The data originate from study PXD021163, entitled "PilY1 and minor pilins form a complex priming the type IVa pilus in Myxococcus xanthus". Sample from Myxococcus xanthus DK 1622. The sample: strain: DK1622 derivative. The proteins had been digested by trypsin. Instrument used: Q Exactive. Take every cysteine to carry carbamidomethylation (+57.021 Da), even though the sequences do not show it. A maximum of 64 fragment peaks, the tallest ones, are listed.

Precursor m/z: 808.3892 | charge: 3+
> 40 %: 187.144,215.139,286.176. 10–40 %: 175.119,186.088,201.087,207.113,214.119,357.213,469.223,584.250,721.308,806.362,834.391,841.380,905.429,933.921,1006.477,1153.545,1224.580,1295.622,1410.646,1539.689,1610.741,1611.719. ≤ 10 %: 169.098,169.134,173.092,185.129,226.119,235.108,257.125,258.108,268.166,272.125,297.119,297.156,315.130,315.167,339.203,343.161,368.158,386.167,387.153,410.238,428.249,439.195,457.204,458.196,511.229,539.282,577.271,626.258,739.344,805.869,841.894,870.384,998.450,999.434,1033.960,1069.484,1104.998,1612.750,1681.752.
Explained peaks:
- y1 +R, 175.119
- y3 +YM, 469.223
- y4 +D, 584.250
- y5 +H, 721.308
- y6 +L, 834.391
- y7 +A, 905.429
- y8 +T, 1006.477
- y9 +F, 1153.545
- y9^2, 577.271
- y10 +A, 1224.580
- y11 +A, 1295.622
- y12 +D, 1410.646
- y13 +E, 1539.689
- y14 +A, 1610.741
- y14^2, 805.869
- y15 +A, 1681.752
- y15^2, 841.380
- y17^2 +GQ, 933.921
- y18^2 +E, 998.450
- y19^2 +A, 1033.960
- y20^2 +A, 1069.484
- y21^2 +A, 1104.998
- b2 +TL, 215.139
- b3 +A, 286.176
- b4 +A, 357.213
- b5 +A, 428.249
- b3-H2O, 268.166
- b4-H2O, 339.203
- b5-H2O, 410.238
- b6-H2O, 539.282
- a2, 187.144
- int TA, 173.092
- int LA, 185.129
- int GQ, 186.088
- int AE, 201.087
- int AAA, 214.119
- int GQA, 257.125
- int AEG, 258.108
- int AAE, 272.125
- int EGQ-H2O, 297.119
- int EGQ, 315.130
- int AAAE, 343.161
- int AEGQ, 386.167
- int AAED, 387.153
Match: TLAAAEGQAAEDAAFTALHDYMR (high)
Molecular formula: C104H159N29O36S | Monoisotopic mass: 2422.1223 Da | Precursor mass error: +9.7 ppm | Share of listed intensity explained: 83% | Bonds covered: 19 of 22 | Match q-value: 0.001 | Organism: Myxococcus xanthus | Residues the ladder does not order: T1-L2, G7-Q8, Y21-M22